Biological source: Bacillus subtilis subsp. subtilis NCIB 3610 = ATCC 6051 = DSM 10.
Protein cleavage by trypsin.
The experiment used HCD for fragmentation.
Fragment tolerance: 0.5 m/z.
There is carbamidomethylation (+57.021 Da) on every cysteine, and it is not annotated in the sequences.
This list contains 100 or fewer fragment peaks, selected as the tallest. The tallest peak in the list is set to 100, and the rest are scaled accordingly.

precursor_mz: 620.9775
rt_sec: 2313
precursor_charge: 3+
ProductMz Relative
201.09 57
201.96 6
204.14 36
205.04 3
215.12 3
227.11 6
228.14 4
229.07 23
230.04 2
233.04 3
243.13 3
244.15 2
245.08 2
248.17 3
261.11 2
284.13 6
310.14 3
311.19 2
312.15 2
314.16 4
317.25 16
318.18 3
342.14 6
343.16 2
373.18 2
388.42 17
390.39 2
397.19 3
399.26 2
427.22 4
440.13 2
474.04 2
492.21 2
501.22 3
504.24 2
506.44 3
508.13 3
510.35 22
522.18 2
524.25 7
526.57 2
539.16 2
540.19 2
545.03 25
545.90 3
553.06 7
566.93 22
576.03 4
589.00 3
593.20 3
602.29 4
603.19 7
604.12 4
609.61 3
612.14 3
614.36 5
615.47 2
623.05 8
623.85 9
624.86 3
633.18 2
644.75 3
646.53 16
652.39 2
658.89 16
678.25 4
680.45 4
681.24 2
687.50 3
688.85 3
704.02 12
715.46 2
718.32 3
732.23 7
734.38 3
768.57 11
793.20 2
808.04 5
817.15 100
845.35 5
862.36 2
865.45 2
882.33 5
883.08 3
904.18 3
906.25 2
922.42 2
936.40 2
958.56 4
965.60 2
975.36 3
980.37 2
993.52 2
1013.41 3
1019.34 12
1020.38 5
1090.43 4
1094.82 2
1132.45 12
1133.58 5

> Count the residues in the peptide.
A total of 17 residues.

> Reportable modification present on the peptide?
Negative.

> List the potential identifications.
1. PMPEDGYRGEDIIAIGK 0.99

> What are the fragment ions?
| m/z | ion |
|---|---|
| 201.09 | a2 |
| 204.14 | y2 |
| 229.07 | b2 |
| 317.25 | y3 |
| 388.42 | y4 |
| 545.03 | y15+++ |
| 566.93 | b10++ |
| 614.36 | y6 |
| 615.47 | y6 isotope |
| 646.53 | y12++ |
| 704.02 | y13++ |
| 768.57 | y14++ |
| 817.15 | y15++ |
| 1132.45 | b10 |
| 1133.58 | b10 isotope |

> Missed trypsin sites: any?
Missed cleavages: 1; C-terminal to R8.

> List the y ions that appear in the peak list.
y2, y3, y4, y6, y12, y13, y14 and y15.

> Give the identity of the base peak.
Ion: y15++. m/z: 817.15. Corresponds to the last 15 residues (PEDGYRGEDIIAIGK), charge 2+.

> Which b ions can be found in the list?
b2 and b10.